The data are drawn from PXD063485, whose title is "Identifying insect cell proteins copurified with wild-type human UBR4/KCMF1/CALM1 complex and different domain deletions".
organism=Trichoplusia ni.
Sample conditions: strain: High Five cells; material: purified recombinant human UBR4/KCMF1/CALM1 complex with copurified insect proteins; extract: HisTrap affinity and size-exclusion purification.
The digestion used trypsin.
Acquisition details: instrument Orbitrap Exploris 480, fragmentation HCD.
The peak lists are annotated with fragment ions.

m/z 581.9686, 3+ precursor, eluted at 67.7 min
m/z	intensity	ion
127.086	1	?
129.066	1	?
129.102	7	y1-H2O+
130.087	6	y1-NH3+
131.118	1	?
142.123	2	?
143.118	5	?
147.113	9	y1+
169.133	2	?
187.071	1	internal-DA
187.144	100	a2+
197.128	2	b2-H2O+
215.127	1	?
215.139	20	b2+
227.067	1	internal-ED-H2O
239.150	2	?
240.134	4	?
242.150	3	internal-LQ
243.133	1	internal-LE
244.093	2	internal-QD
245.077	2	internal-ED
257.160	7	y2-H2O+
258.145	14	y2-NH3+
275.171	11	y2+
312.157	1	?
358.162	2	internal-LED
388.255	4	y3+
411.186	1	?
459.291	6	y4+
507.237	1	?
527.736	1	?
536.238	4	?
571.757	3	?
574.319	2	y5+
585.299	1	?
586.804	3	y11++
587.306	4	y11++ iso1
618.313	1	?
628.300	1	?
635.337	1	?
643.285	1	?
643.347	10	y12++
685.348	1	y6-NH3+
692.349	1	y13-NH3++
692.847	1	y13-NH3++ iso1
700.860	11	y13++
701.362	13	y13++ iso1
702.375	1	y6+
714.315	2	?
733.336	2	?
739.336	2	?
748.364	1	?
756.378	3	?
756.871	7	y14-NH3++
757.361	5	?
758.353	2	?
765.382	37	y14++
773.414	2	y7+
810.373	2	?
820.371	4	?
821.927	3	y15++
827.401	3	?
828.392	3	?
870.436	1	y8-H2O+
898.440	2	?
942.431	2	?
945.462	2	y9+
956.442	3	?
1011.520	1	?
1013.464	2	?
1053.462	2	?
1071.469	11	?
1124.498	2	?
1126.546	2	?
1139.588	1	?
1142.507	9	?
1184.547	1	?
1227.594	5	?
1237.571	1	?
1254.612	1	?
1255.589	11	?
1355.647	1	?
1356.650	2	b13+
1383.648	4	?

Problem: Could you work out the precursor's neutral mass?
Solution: A neutral mass of 1742.884 Da follows from (m/z − 1.00728) × 3.

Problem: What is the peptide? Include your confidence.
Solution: TLEDIARGDAQDALQK
Match confidence: confident

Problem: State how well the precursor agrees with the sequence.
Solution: The calculated value is m/z 581.9672, and the resulting error is +2.3 ppm.

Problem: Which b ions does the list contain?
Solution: b2 and b13.

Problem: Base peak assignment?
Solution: The peak at m/z 187.144 comes from a2+, that is, the first 2 residues (TL), charge 1+, minus CO.

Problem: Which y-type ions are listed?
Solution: y1, y2, y3, y4, y5, y6, y7, y9, y11, y12, y13, y14 and y15.